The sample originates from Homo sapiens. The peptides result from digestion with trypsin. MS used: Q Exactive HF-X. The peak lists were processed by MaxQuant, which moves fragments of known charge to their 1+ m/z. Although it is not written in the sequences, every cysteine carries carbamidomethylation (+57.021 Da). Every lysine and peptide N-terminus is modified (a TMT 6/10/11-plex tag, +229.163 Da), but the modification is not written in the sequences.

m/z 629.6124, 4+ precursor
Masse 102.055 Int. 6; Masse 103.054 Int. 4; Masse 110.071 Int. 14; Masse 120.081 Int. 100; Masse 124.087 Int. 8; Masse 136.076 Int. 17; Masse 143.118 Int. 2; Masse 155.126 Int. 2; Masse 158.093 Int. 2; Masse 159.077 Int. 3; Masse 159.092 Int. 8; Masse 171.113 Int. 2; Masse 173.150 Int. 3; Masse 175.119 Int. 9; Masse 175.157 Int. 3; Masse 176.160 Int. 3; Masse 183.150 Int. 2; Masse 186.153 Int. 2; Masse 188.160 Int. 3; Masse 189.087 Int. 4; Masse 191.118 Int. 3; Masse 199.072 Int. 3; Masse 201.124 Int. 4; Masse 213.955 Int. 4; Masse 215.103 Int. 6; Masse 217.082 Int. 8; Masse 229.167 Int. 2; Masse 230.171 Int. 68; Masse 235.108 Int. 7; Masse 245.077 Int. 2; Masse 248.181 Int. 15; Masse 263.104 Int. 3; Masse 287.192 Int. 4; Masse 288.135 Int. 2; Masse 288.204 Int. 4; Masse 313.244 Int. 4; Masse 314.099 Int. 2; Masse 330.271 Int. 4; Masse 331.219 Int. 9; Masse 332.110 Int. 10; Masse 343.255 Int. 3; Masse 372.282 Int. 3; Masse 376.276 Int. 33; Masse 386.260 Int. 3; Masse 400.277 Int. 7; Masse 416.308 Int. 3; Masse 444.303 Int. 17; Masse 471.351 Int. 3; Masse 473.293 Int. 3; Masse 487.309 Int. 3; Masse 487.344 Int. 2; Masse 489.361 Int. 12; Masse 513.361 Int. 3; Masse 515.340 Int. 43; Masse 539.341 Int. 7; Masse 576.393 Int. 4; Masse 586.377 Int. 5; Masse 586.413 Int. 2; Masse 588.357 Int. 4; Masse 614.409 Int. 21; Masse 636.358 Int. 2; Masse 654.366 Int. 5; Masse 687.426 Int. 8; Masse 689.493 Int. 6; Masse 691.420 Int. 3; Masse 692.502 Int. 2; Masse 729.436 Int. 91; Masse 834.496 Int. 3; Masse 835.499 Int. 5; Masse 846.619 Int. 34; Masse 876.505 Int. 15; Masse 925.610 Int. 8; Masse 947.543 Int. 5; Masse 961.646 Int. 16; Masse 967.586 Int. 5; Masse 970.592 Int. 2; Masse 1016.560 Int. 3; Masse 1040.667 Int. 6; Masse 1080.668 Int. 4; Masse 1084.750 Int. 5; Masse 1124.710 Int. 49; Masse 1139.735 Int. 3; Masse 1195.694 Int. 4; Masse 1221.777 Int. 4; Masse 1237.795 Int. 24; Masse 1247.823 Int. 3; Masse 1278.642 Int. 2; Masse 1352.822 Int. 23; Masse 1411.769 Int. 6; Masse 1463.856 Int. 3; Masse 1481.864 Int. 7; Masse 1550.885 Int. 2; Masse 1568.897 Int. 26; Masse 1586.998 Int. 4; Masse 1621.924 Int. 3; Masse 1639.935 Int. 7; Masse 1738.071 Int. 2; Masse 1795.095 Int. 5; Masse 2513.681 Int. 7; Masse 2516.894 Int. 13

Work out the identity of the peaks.
ion	m/z
y1 +K	376.276
y2 +I	489.361
y3 +K	846.619
y4 +D	961.646
y5 +Y	1124.710
y6 +I	1237.795
y7 +D	1352.822
y8 +E	1481.864
y9 +S	1568.897
y10 +A	1639.935
b1 +T	331.219
b2 +I	444.303
b3 +A	515.340
b4 +V	614.409
b5 +D	729.436
b6 +F	876.505
b7 +A	947.543
b10 +SED	1278.642
y2-H2O	471.351
y8-H2O	1463.856
y9-H2O	1550.885
y10-H2O	1621.924
b8-H2O	1016.560
a2	416.308
a3	487.344
a4	586.413
int AV-CO	143.118
int AS	159.077
int AV	171.113
int SE-CO	189.087
int SE-H2O	199.072
int VD	215.103
int SE	217.082
int DF-CO	235.108
int ED	245.077
int DF	263.104
int SED-H2O	314.099
int SED	332.110
int DK	473.293
int DKI	586.377
int YDK	636.358
immonium E	102.055
immonium F	120.081
immonium Y	136.076
tag ion	230.171

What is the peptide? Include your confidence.
TIAVDFASEDIYDKIK
Posterior probability: 0.99

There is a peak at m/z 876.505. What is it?
m/z 876.505 is labelled b6, which refers to the first 6 residues (TIAVDF), charge 1+.

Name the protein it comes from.
Very-long-chain 3-oxoacyl-CoA reductase (HSD17B12, Q53GQ0), residues 104 to 119.